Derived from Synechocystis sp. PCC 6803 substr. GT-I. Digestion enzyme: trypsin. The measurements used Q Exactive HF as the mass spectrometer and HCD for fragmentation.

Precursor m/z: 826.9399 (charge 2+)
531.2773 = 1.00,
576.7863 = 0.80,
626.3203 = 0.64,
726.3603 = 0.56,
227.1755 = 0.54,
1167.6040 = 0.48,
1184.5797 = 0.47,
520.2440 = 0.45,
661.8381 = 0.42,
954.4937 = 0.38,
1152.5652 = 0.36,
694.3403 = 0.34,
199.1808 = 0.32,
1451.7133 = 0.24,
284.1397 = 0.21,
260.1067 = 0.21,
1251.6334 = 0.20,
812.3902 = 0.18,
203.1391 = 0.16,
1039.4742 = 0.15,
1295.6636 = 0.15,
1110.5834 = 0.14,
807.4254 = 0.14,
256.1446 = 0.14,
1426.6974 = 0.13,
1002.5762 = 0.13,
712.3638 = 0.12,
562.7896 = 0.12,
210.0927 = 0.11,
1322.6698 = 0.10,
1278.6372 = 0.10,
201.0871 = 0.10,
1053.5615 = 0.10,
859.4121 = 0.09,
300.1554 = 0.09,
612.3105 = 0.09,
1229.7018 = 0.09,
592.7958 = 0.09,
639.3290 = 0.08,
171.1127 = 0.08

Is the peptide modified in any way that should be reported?
No reportable modification.

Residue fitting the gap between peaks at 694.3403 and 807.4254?
The step is 113.0851; leucine or isoleucine (L/I) has residue mass 113.0841 and matches it.

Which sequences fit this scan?
ILMQGGVFLYPGTEK
How sure: high

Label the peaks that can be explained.
531.28 y5; 694.34 y6; 807.43 y7; 954.49 y8; 1053.56 y9; 1110.58 y10; 1167.60 y11; 1295.66 y12; 1426.70 y13; 227.18 b2; 1278.64 y12-NH3; 639.33 y12-H2O(2+); 199.18 a2

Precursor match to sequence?
Theoretical m/z 826.9395; mass error +0.5 ppm.

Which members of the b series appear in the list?
b2.

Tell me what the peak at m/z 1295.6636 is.
The ion y12 gives the peak at m/z 1295.6636; it corresponds to the last 12 residues (QGGVFLYPGTEK), charge 1+.

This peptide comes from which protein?
Fructose-1,6-bisphosphatase class 1 (fbp, P74324), residues 262 to 276.